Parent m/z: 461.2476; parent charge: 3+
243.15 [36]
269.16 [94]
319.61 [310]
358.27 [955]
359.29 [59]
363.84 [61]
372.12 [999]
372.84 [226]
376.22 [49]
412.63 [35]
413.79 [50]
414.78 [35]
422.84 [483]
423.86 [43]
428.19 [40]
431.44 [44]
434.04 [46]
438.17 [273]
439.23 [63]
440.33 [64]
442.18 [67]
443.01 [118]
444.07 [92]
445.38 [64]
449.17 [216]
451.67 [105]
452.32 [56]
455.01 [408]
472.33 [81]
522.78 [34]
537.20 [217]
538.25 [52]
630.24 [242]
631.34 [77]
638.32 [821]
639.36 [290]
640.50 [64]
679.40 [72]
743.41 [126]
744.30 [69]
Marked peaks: y(3) +TW(kyn)K = 438.17, y(4) +V = 537.20, y(4)++ = 269.16, y(5) +T = 638.32, y(5)++ = 319.61, y(6)++ +I = 376.22, b(6)++ = 372.84, y(3) M+1 = 439.23, y(4) M+1 = 538.25, y(5) M+1 = 639.36
Proposed sequence: FRPDDITVTW(kyn)K (high, 85%)
Mods: oxidation to kynurenine on W10
Mass error: +12.4 ppm
Backbone bonds with an ion: 4 of 10
Measured neutral mass: 1380.721 Da
Order taken from the database: F1-D5, T9-K11

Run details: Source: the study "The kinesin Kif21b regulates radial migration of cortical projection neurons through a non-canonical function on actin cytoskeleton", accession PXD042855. The biological material was derived from Mus musculus. Recorded for this sample: material: brain cortex; time: embryonic day 18. Enzyme used for proteolysis: trypsin. The fragmentation method was CID, and the measurements were made on Orbitrap Exploris 480. Fragment m/z values are accurate only to about 0.5.